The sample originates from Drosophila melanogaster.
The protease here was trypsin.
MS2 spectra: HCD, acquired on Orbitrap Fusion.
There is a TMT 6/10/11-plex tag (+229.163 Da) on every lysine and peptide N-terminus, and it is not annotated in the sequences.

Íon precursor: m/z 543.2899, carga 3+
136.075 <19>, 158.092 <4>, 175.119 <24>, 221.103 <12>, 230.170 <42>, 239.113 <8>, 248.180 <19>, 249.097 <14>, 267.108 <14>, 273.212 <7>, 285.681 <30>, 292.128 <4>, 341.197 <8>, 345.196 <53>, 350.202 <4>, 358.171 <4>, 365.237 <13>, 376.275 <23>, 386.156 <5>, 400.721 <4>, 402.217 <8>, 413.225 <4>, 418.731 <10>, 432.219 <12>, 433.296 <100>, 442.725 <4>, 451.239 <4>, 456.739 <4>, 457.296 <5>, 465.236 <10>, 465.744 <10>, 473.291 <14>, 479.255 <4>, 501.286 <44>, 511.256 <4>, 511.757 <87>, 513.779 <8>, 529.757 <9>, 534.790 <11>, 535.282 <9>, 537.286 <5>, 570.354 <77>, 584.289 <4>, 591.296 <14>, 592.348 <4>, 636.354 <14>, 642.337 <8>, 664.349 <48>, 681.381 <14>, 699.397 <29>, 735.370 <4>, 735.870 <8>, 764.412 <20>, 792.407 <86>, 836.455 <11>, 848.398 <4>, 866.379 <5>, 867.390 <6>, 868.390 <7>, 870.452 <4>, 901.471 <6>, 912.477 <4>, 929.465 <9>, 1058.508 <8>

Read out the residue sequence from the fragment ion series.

The neutral mass is 1626.848 Da for the 3+ precursor at m/z 543.2899.

y-ion series, C-terminus onward, starting at 19.018 (water plus a proton):
y1 376.275: +357.257 = K(+229.16)
y2 433.296: +57.021 = G
y3 570.354: +137.058 = H
y4 699.397: +129.043 = E
y5 836.455: +137.058 = H
From the final y ion to the full peptide (MH+): 791.40 = a gap, not read here

b series, read from the N-terminus, beginning at a proton (1.007):
b1 345.196: +344.189 = D with the terminal +229.16
b2 402.217: +57.021 = G
b3 501.286: +99.069 = V
b4 664.349: +163.063 = Y
b5 792.407: +128.058 = Q
b6 929.465: +137.058 = H
b7 1058.508: +129.043 = E
From the last b ion to the whole peptide (MH+ - H2O): 551.34 = a gap, not read here

Peptide: DGVYQHEHGK | calculated mass: 1626.852 Da.

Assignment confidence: 99%
Peak labels: imm Y = 136.075; intact tag = 230.170; internal-HE-CO = 239.113; internal-HE-H2O = 249.097; internal-HE = 267.108; y3^2+ = 285.681; internal-YQ = 292.128; y4-H2O^2+ = 341.197; b1 = 345.196; y4^2+ = 350.202; y1 = 376.275; b2 = 402.217; y5^2+ = 418.731; y2 = 433.296; b6^2+ = 465.236; a3 = 473.291; b3 = 501.286; b7^2+ = 529.757; prec-H2O^3+ = 537.286; y3 = 570.354; a4 = 636.354; y9^2+ = 642.337; b4 = 664.349; y4-H2O = 681.381; y4 = 699.397; a5 = 764.412; b5 = 792.407; y5 = 836.455; a6 = 901.471; b6 = 929.465; b7 = 1058.508